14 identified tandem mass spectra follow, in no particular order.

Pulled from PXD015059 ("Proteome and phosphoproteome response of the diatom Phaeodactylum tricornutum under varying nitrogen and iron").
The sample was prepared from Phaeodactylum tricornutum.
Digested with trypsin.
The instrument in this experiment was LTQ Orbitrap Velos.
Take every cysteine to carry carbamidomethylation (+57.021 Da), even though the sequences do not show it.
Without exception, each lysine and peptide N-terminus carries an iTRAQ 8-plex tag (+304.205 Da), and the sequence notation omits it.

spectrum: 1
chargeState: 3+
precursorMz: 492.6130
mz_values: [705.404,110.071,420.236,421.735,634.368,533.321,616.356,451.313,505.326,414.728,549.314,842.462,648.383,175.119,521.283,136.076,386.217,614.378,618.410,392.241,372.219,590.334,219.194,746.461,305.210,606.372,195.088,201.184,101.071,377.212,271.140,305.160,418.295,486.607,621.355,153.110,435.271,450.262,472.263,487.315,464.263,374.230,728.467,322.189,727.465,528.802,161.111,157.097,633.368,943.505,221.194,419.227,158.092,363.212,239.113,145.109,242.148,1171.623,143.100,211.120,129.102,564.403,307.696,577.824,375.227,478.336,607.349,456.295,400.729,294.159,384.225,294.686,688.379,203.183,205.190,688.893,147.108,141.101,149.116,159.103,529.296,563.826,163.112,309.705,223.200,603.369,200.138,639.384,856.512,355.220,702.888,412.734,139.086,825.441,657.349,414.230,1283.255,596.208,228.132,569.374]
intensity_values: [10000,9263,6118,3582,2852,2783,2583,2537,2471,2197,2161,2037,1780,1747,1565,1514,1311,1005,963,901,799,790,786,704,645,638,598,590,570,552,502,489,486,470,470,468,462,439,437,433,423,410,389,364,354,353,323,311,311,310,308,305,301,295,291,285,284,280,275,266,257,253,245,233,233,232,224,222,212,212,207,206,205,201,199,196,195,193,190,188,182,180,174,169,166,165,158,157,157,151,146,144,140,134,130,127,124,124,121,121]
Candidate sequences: {"DLTHGVNLFR": "near certain, 99%"}
PTMs: only the fixed ones | Theoretical neutral mass: 1474.8199 Da | Backbone bonds with an ion: 9 of 9 | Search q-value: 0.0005 | Precursor neutral mass: 1474.817 Da
Labelled peaks: 110.071 is imm H; 129.102 is int(GV-CO); 157.097 is int(GV); 158.092 is y1-NH3+; 175.119 is y1+; 195.088 is int(HG); 200.138 is int(NL-CO); 211.120 is int(TH-CO); 228.132 is int(NL); 239.113 is int(TH); 271.140 is int(GVN); 305.160 is y2-NH3+; 305.210 is intact tag; 322.189 is y2+; 377.212 is b4-H2O++; 384.225 is int(GVNL); 386.217 is b4++; 392.241 is a1+; 414.728 is b5++; 420.236 is b1+; 421.735 is y7++; 435.271 is y3+; 464.263 is b6++; 472.263 is y8++; 486.607 is precursor-H2O+++; 505.326 is a2+; 521.283 is b7++; 528.802 is y9++; 533.321 is b2+; 549.314 is y4+; 577.824 is b8++; 606.372 is a3+; 616.356 is b3-H2O+; 634.368 is b3+; 648.383 is y5+; 688.379 is y6-NH3+; 705.404 is y6+; 825.441 is y7-NH3+; 842.462 is y7+; 943.505 is y8+

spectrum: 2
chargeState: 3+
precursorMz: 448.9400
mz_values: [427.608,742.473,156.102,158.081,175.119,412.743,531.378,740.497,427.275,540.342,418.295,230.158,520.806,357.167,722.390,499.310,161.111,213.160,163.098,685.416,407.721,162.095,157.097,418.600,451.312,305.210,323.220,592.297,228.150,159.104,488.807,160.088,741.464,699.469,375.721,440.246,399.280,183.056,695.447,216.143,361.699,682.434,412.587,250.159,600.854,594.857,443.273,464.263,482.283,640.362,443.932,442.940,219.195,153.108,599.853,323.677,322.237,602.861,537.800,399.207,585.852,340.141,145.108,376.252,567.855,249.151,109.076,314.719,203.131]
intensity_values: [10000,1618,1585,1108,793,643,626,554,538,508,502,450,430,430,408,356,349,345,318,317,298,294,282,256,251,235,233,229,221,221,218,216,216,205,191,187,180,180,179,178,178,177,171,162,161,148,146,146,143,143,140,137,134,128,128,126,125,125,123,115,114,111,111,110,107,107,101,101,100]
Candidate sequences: {"LLPAM[Oxidation]PARR": "very likely, 90%"}
PTMs: oxidation on M5 | Theoretical neutral mass: 1343.8014 Da | Backbone bonds with an ion: 5 of 8 | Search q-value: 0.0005 | Precursor neutral mass: 1343.798 Da
Labelled peaks: 175.119 is y1+; 250.159 is y4++; 305.210 is intact tag; 323.677 is y5++; 375.721 is y7-CH4SO++; 399.207 is y7-NH3++; 407.721 is y7++; 418.295 is b1+; 427.608 is precursor-CH4SO+++; 442.940 is precursor-H2O+++; 443.273 is precursor-H2O+++ isotope; 464.263 is y8++; 482.283 is y4-NH3+; 499.310 is y4+; 531.378 is b2+; 585.852 is b8++; 699.469 is b4+

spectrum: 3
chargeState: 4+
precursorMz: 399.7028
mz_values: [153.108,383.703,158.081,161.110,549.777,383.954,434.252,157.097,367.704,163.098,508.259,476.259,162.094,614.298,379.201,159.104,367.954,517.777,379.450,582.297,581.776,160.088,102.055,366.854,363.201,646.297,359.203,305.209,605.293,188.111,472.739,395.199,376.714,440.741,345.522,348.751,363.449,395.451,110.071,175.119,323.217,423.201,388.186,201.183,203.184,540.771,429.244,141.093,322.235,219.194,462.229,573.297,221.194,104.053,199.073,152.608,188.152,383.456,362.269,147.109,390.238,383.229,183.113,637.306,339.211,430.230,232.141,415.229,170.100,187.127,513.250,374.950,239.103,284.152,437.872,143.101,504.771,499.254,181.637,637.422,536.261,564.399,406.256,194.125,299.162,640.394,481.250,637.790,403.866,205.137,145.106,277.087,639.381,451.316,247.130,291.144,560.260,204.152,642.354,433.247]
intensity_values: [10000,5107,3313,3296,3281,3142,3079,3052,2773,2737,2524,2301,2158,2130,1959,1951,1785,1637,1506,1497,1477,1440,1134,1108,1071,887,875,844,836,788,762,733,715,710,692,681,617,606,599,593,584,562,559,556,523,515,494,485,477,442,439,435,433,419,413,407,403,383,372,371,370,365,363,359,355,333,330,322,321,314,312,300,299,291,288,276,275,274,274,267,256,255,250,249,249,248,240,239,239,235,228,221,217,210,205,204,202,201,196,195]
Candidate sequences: {"EM[Oxidation]ADRIHTM[Oxidation]R": "very likely, 90%"}
PTMs: oxidation on M2 and oxidation on M9 | Theoretical neutral mass: 1594.7863 Da | Backbone bonds with an ion: 8 of 9 | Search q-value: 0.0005 | Precursor neutral mass: 1594.782 Da
Labelled peaks: 102.055 is imm E; 104.053 is imm M; 110.071 is imm H; 175.119 is y1+; 359.203 is y3-CH4SO+; 383.229 is y6-CH4SO++; 383.703 is precursor-CH4SO++++; 383.954 is precursor-CH4SO++++ isotope; 388.186 is y9+++; 395.199 is precursor-H2O++++; 395.451 is precursor-NH3++++; 406.256 is a1+; 415.229 is y6++; 423.201 is y3+; 434.252 is b1+; 440.741 is y7-CH4SO++; 462.229 is b5++; 472.739 is y7++; 476.259 is y8-CH4SO++; 499.254 is y8-H2O++; 508.259 is y8++; 549.777 is y9-CH4SO++; 560.260 is y4+; 581.776 is y9++

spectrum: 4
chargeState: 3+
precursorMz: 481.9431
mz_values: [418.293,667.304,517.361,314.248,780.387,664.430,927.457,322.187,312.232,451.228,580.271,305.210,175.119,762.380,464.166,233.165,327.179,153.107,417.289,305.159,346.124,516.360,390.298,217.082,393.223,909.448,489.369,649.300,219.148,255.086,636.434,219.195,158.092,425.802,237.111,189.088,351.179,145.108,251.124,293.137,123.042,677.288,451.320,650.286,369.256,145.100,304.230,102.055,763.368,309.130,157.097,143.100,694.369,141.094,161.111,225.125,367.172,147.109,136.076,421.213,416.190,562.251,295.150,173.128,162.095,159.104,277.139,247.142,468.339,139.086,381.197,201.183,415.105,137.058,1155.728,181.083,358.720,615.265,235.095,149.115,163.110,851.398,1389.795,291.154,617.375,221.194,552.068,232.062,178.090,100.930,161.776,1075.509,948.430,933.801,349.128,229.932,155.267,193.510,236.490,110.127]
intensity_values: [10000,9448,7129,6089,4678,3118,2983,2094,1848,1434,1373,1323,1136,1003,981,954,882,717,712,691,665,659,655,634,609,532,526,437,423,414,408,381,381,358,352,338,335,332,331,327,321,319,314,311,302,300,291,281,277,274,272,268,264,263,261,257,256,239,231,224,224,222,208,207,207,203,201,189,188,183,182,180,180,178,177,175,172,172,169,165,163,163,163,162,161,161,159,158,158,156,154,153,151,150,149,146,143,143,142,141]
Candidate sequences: {"LVFLSEEFR": "near certain, 99%"}
PTMs: only the fixed ones | Theoretical neutral mass: 1442.8076 Da | Backbone bonds with an ion: 8 of 8 | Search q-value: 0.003 | Precursor neutral mass: 1442.807 Da
Labelled peaks: 102.055 is imm E; 158.092 is y1-NH3+; 175.119 is y1+; 189.088 is int(SE-CO); 217.082 is int(SE); 219.148 is int(VF-CO); 247.142 is int(VF); 305.159 is y2-NH3+; 305.210 is intact tag; 322.187 is y2+; 346.124 is int(SEE); 390.298 is a1+; 418.293 is b1+; 451.228 is y3+; 489.369 is a2+; 517.361 is b2+; 580.271 is y4+; 636.434 is a3+; 649.300 is y5-H2O+; 650.286 is y5-NH3+; 664.430 is b3+; 667.304 is y5+; 762.380 is y6-H2O+; 763.368 is y6-NH3+; 780.387 is y6+; 909.448 is y7-H2O+; 927.457 is y7+

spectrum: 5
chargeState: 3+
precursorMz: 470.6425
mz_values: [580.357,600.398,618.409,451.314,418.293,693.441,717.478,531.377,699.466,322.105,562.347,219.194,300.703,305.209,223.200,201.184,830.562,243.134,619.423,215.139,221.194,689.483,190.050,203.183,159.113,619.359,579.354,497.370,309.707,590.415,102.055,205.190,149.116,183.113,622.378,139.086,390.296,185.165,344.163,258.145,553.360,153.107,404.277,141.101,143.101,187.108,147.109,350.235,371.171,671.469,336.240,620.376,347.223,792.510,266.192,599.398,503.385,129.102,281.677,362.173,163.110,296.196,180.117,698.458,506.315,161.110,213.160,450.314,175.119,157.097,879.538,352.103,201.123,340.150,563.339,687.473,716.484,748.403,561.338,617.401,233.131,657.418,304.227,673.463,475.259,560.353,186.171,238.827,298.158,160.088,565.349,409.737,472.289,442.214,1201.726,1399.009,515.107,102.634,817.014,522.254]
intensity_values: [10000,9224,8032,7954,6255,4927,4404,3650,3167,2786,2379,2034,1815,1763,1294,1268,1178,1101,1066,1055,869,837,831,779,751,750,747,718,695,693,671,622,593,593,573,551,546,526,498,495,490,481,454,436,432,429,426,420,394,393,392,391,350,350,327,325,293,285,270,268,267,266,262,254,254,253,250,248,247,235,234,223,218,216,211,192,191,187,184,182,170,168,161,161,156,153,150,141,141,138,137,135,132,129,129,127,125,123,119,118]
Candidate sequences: {"LLSVLEK": "near certain, 99%"}
PTMs: only the fixed ones | Theoretical neutral mass: 1408.9115 Da | Backbone bonds with an ion: 6 of 6 | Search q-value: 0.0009 | Precursor neutral mass: 1408.906 Da
Labelled peaks: 102.055 is imm E; 159.113 is int(SV-CO); 183.113 is int(LS-H2O); 185.165 is int(VL-CO); 187.108 is int(SV); 201.123 is int(LS); 213.160 is int(VL); 215.139 is int(LE-CO); 243.134 is int(LE); 281.677 is y2-H2O++; 305.209 is intact tag; 347.223 is y3++; 390.296 is a1+; 418.293 is b1+; 451.314 is y1+; 503.385 is a2+; 531.377 is b2+; 562.347 is y2-H2O+; 563.339 is y2-NH3+; 580.357 is y2+; 590.415 is a3+; 600.398 is b3-H2O+; 618.409 is b3+; 689.483 is a4+; 693.441 is y3+; 699.466 is b4-H2O+; 717.478 is b4+; 792.510 is y4+; 830.562 is b5+; 879.538 is y5+

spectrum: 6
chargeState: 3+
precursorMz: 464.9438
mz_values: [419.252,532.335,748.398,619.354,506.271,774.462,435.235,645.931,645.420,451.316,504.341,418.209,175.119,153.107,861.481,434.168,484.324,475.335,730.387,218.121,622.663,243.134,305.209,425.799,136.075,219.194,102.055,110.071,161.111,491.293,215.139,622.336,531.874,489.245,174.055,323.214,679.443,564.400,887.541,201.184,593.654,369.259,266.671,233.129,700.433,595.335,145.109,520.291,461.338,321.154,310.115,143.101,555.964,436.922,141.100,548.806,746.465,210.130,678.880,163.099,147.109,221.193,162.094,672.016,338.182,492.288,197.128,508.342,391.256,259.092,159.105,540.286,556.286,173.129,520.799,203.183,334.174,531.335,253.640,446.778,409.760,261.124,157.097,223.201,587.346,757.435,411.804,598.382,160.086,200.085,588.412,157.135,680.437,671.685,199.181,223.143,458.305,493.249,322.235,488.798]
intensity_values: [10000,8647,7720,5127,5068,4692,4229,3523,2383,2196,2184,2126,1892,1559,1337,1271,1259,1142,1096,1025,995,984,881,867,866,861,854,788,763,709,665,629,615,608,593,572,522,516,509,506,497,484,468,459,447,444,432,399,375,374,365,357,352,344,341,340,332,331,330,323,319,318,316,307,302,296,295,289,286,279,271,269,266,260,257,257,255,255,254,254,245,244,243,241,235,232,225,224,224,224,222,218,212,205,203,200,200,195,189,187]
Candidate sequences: {"NILELAPYR": "near certain, 99%"}
PTMs: only the fixed ones | Theoretical neutral mass: 1391.8080 Da | Backbone bonds with an ion: 8 of 8 | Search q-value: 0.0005 | Precursor neutral mass: 1391.810 Da
Labelled peaks: 102.055 is imm E; 136.075 is imm Y; 175.119 is y1+; 215.139 is int(LE-CO); 218.121 is y3++; 233.129 is int(PY-CO); 243.134 is int(LE); 253.640 is y4++; 261.124 is int(PY); 321.154 is y2-NH3+; 338.182 is y2+; 391.256 is a1+; 418.209 is y3-NH3+; 419.252 is b1+; 435.235 is y3+; 489.245 is y4-NH3+; 504.341 is a2+; 506.271 is y4+; 532.335 is b2+; 619.354 is y5+; 645.420 is b3+; 730.387 is y6-H2O+; 746.465 is a4+; 748.398 is y6+; 757.435 is b4-NH3+; 774.462 is b4+; 861.481 is y7+; 887.541 is b5+

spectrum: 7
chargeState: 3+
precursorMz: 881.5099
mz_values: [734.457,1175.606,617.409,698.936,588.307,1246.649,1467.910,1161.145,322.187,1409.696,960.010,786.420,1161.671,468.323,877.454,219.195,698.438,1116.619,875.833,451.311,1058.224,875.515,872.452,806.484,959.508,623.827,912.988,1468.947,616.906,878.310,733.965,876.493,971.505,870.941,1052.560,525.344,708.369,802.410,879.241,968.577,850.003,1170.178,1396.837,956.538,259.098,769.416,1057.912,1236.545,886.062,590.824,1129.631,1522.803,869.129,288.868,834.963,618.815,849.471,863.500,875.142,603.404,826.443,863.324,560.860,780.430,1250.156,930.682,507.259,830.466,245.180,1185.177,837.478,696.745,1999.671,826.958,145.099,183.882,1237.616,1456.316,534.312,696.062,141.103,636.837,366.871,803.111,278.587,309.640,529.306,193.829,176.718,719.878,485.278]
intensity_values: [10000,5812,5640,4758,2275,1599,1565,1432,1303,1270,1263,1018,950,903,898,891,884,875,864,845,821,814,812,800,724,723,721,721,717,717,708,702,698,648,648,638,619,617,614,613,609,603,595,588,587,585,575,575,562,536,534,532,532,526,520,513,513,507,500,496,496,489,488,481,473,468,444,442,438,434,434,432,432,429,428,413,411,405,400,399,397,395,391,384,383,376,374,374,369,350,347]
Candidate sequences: {"KVVNALYAPEQLSALDFR": "very likely, 90%"}
PTMs: only the fixed ones | Theoretical neutral mass: 2641.5053 Da | Backbone bonds with an ion: 8 of 17 | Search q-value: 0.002 | Precursor neutral mass: 2641.508 Da
Labelled peaks: 322.187 is y2+; 468.323 is b3++; 525.344 is b4++; 560.860 is b5++; 588.307 is y10++; 617.409 is b6++; 623.827 is y11++; 698.936 is b7++; 708.369 is y6+; 734.457 is b8++; 875.515 is precursor-H2O+++; 875.833 is precursor-NH3+++; 1175.606 is y10+; 1246.649 is y11+; 1409.696 is y12+; 1467.910 is b8+; 1522.803 is y13+

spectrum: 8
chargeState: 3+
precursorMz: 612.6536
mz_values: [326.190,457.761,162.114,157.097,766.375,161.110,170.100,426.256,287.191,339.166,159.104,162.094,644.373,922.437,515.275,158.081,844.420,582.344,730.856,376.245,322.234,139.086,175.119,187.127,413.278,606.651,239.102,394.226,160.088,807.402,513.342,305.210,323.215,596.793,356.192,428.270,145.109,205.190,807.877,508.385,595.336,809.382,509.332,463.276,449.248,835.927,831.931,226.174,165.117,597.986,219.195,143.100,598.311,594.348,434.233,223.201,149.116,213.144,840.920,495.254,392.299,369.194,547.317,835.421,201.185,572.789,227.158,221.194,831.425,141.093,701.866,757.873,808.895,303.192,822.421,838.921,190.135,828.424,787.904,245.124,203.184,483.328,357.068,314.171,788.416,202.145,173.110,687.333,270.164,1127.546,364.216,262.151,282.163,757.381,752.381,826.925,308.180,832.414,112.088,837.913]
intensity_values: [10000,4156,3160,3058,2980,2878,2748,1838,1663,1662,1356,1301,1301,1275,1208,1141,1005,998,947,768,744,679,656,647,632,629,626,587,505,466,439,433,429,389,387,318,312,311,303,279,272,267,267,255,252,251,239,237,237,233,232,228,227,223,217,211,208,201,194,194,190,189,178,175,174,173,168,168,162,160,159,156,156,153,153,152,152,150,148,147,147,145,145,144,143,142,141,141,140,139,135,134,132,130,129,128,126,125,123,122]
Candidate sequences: {"ASTQDDNRPITASR": "near certain, 99%"}
PTMs: only the fixed ones | Theoretical neutral mass: 1834.9440 Da | Backbone bonds with an ion: 11 of 13 | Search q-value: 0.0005 | Precursor neutral mass: 1834.939 Da
Labelled peaks: 112.088 is imm R-NH3; 175.119 is y1+; 245.124 is y2-NH3+; 262.151 is y2+; 305.210 is intact tag; 314.171 is y6-NH3++; 376.245 is b1+; 434.233 is y4+; 449.248 is y8-NH3++; 457.761 is y8++; 463.276 is b2+; 515.275 is y9++; 547.317 is y5+; 572.789 is y10++; 596.793 is b8++; 606.651 is precursor-H2O+++; 644.373 is y6+; 687.333 is y12++; 701.866 is b10++; 730.856 is y13++; 752.381 is b11++; 787.904 is b12++; 807.402 is b5+; 822.421 is b13-H2O++; 831.425 is b13++; 831.931 is b13++ isotope; 922.437 is b6+; 1127.546 is y10-NH3+

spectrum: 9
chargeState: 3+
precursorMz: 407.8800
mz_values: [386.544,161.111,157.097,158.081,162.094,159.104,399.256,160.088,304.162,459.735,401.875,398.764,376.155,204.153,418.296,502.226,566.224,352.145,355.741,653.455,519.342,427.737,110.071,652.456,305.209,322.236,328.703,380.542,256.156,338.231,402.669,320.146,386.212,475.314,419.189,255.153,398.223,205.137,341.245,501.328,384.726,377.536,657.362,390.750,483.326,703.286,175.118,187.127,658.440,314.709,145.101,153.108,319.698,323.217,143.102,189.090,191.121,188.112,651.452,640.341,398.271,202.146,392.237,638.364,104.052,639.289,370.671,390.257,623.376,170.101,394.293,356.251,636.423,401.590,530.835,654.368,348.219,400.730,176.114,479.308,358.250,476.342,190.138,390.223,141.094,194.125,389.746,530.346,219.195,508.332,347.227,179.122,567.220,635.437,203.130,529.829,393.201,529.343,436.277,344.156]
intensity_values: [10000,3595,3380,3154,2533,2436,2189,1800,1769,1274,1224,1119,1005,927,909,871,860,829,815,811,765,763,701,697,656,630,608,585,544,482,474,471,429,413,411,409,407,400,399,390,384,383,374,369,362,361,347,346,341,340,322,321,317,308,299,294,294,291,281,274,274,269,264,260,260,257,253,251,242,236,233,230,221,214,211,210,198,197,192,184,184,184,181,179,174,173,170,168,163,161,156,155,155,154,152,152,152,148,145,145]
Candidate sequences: {"LTHM[Oxidation]DER": "near certain, 99%"}
PTMs: oxidation on M4 | Theoretical neutral mass: 1220.6126 Da | Backbone bonds with an ion: 6 of 6 | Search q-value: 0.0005 | Precursor neutral mass: 1220.618 Da
Labelled peaks: 104.052 is imm M; 110.071 is imm H; 175.118 is y1+; 304.162 is y2+; 319.698 is b3-H2O++; 320.146 is y5-CH4SO++; 328.703 is b3++; 352.145 is y5++; 370.671 is y6-CH4SO++; 386.544 is precursor-CH4SO+++; 401.875 is precursor-H2O+++; 402.669 is y6++; 418.296 is b1+; 419.189 is y3+; 459.735 is b5++; 501.328 is b2-H2O+; 502.226 is y4-CH4SO+; 519.342 is b2+; 566.224 is y4+; 639.289 is y5-CH4SO+; 703.286 is y5+

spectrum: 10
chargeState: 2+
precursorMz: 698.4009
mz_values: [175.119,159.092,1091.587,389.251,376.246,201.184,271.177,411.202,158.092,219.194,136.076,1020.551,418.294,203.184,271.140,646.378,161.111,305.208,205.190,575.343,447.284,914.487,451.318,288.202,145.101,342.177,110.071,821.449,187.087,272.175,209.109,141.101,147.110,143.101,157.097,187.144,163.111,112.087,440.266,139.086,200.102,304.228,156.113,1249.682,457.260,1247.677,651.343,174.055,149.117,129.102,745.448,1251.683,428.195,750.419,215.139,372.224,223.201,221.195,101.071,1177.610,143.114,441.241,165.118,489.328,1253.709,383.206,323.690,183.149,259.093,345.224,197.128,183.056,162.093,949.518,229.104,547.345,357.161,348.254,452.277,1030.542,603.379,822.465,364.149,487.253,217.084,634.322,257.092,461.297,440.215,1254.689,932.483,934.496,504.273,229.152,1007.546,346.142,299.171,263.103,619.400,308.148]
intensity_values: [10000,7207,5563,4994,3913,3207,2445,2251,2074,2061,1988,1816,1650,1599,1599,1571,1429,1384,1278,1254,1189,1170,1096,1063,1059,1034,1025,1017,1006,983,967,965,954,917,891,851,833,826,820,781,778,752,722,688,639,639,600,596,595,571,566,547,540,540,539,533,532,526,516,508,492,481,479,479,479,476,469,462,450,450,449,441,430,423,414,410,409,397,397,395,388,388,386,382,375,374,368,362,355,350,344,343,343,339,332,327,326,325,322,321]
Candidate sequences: {"AAQAVFDTLR": "near certain, 99%"}
PTMs: only the fixed ones | Theoretical neutral mass: 1394.7825 Da | Backbone bonds with an ion: 9 of 9 | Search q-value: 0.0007 | Precursor neutral mass: 1394.787 Da
Labelled peaks: 101.071 is imm Q; 112.087 is imm R-NH3; 158.092 is y1-NH3+; 175.119 is y1+; 271.140 is int(AQA); 271.177 is y2-NH3+; 288.202 is y2+; 299.171 is int(QAV); 348.254 is a1+; 364.149 is int(FDT); 372.224 is y3-NH3+; 376.246 is b1+; 389.251 is y3+; 447.284 is b2+; 487.253 is y4-NH3+; 504.273 is y4+; 547.345 is a3+; 575.343 is b3+; 634.322 is y5-NH3+; 646.378 is b4+; 651.343 is y5+; 745.448 is b5+; 750.419 is y6+; 821.449 is y7+; 932.483 is y8-NH3+; 949.518 is y8+; 1007.546 is b7+; 1020.551 is y9+; 1091.587 is b8-NH3+

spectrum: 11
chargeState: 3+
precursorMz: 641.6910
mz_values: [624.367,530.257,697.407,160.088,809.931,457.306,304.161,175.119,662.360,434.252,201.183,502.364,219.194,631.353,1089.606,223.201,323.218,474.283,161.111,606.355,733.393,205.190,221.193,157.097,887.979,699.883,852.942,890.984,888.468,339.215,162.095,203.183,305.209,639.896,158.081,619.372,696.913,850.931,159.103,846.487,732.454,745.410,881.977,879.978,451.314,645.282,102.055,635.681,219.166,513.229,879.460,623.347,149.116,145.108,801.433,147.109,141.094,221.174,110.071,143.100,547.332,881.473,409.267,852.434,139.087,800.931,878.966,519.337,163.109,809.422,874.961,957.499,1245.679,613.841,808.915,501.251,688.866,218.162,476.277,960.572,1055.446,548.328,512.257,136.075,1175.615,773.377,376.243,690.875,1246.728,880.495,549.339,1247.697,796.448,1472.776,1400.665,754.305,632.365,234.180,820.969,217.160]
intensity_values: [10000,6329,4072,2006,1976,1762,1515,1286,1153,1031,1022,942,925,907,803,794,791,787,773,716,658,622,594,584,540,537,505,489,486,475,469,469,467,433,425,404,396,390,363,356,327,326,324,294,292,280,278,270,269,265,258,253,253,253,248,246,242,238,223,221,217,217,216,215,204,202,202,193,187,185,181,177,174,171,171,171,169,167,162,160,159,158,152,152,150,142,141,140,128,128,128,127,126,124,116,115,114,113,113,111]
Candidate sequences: {"ELDAIKDPEER": "near certain, 99%"}
PTMs: only the fixed ones | Theoretical neutral mass: 1922.0570 Da | Backbone bonds with an ion: 9 of 10 | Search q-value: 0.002 | Precursor neutral mass: 1922.051 Da
Labelled peaks: 102.055 is imm E; 175.119 is y1+; 304.161 is y2+; 305.209 is intact tag; 434.252 is b1+; 513.229 is y4-NH3+; 519.337 is a2+; 530.257 is y4+; 547.332 is b2+; 631.353 is y8++; 635.681 is precursor-H2O+++; 639.896 is b6++; 645.282 is y5+; 662.360 is b3+; 688.866 is y9++; 697.407 is b7++; 732.454 is int(DAIK); 733.393 is b4+; 745.410 is y10++; 846.487 is b5+; 1472.776 is y10-NH3+

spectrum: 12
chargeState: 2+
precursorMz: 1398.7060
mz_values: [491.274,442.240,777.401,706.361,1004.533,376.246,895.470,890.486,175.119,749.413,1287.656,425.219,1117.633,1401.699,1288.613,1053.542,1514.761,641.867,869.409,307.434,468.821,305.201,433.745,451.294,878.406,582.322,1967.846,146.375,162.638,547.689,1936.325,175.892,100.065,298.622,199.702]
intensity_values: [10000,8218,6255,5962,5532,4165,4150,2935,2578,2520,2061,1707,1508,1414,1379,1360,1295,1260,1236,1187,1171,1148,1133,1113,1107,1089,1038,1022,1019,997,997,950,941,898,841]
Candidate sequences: {"ADTNAINITLNSFGTPLNEPSM[Oxidation]R": "very likely, 90%"}
PTMs: oxidation on M22 | Theoretical neutral mass: 2795.4067 Da | Backbone bonds with an ion: 8 of 22 | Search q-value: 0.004 | Precursor neutral mass: 2795.397 Da
Labelled peaks: 175.119 is y1+; 376.246 is b1+; 442.240 is y4-CH4SO+; 491.274 is b2+; 706.361 is b4+; 777.401 is b5+; 890.486 is b6+; 1004.533 is b7+; 1117.633 is b8+; 1514.761 is y14-CH4SO+

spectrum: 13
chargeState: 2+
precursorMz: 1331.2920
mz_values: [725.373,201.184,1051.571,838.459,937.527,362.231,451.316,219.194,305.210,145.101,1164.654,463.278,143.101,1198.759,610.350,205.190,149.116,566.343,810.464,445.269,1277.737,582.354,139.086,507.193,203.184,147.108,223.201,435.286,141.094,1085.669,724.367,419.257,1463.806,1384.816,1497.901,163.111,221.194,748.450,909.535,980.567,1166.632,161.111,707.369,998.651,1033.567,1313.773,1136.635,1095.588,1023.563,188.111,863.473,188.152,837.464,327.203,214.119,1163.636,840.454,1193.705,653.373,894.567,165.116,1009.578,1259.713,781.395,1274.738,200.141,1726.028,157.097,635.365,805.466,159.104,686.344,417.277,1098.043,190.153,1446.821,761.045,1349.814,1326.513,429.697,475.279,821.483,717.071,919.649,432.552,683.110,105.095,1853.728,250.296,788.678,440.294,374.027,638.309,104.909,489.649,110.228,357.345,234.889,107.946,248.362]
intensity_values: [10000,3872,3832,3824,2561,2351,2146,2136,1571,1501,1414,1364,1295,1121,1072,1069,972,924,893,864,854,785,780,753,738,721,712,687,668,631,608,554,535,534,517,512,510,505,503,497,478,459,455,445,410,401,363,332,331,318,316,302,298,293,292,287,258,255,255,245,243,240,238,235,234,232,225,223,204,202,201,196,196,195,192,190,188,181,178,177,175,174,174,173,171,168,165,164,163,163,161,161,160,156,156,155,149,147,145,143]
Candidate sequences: {"GTFDLVNILADLSKDK": "near certain, 99%"}
PTMs: only the fixed ones | Theoretical neutral mass: 2660.5517 Da | Backbone bonds with an ion: 15 of 15 | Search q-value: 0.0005 | Precursor neutral mass: 2660.569 Da
Labelled peaks: 214.119 is int(VN); 305.210 is intact tag; 327.203 is int(LVN); 362.231 is b1+; 435.286 is a2+; 445.269 is b2-H2O+; 451.316 is y1+; 463.278 is b2+; 566.343 is y2+; 582.354 is a3+; 610.350 is b3+; 635.365 is int(SKD); 707.369 is b4-H2O+; 725.373 is b4+; 748.450 is int(DLSK); 810.464 is a5+; 838.459 is b5+; 909.535 is a6+; 937.527 is b6+; 998.651 is y3+; 1033.567 is b7-H2O+; 1051.571 is b7+; 1085.669 is y4+; 1164.654 is b8+; 1198.759 is y5+; 1259.713 is b9-H2O+; 1277.737 is b9+; 1313.773 is y6+; 1384.816 is y7+; 1463.806 is b11+; 1497.901 is y8+

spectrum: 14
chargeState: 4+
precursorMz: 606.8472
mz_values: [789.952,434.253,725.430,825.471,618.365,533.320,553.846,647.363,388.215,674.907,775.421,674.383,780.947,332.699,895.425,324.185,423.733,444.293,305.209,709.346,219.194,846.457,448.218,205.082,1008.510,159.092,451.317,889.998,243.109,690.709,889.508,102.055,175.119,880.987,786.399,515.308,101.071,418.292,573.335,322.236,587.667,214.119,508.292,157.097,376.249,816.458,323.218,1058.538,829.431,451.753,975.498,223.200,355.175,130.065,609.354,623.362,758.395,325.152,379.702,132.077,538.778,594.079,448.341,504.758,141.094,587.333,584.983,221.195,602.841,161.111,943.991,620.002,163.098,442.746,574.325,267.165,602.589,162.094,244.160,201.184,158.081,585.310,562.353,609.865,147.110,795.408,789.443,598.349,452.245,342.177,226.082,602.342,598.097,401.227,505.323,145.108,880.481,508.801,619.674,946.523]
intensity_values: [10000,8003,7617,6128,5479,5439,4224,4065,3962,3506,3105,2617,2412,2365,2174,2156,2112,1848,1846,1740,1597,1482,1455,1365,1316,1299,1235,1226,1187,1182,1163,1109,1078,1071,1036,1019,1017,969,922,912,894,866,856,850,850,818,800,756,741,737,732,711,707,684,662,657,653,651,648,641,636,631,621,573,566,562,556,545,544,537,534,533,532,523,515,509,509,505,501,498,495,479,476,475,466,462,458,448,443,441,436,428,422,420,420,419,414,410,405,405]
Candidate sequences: {"EVNQAETLEKTEAVVR": "near certain, 99%"}
PTMs: only the fixed ones | Theoretical neutral mass: 2423.3481 Da | Backbone bonds with an ion: 13 of 15 | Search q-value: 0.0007 | Precursor neutral mass: 2423.360 Da
Labelled peaks: 101.071 is imm Q; 102.055 is imm E; 175.119 is y1+; 214.119 is int(VN); 243.109 is int(NQ); 342.177 is int(VNQ); 434.253 is b1+; 444.293 is y4+; 505.323 is a2+; 515.308 is b2-H2O+; 533.320 is b2+; 553.846 is y7++; 562.353 is int(EK); 573.335 is y5+; 602.342 is precursor-H2O++++; 602.589 is precursor-NH3++++; 602.841 is precursor-NH3++++ isotope; 609.354 is y8-H2O++; 618.365 is y8++; 647.363 is b3+; 674.383 is y6+; 674.907 is y9++; 725.430 is y10++; 758.395 is b4-NH3+; 775.421 is b4+; 780.947 is y11-H2O++; 789.952 is y11++; 816.458 is y12-H2O++; 825.471 is y12++; 829.431 is b5-NH3+; 846.457 is b5+; 880.481 is y13-H2O++; 880.987 is y13-NH3++; 889.508 is y13++; 946.523 is y14++; 975.498 is b6+; 1058.538 is b7-H2O+